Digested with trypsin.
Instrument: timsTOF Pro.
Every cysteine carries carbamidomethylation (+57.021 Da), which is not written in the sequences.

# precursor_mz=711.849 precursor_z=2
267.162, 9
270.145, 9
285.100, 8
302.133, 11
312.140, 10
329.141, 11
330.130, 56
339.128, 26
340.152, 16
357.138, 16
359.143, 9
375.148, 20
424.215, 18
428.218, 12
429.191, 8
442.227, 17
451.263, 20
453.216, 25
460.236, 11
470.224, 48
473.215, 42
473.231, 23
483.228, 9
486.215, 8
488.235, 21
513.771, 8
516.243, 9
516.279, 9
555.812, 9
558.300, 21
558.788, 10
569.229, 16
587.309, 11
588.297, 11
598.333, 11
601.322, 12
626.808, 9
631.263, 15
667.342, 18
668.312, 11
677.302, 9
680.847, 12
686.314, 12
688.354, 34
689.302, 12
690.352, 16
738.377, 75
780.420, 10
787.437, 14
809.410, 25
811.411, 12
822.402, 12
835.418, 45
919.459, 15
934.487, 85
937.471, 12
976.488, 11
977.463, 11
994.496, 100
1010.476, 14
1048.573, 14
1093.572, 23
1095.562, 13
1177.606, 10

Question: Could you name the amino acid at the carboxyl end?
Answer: The residue is arginine (R).

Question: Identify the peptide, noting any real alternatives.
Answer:
  DDVVGQAATDLYR	near certain

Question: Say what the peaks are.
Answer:
- a3+, 302.133
- b3+, 330.130
- b4+, 429.191
- y3+, 451.263
- y8-H2O++, 460.236
- b5+, 486.215
- y11-NH3++, 588.297
- y5+, 667.342
- y6+, 738.377
- y7+, 809.410
- y8-H2O+, 919.459
- y8+, 937.471
- y9-H2O+, 976.488
- y9-NH3+, 977.463
- y9+, 994.496
- y10+, 1093.572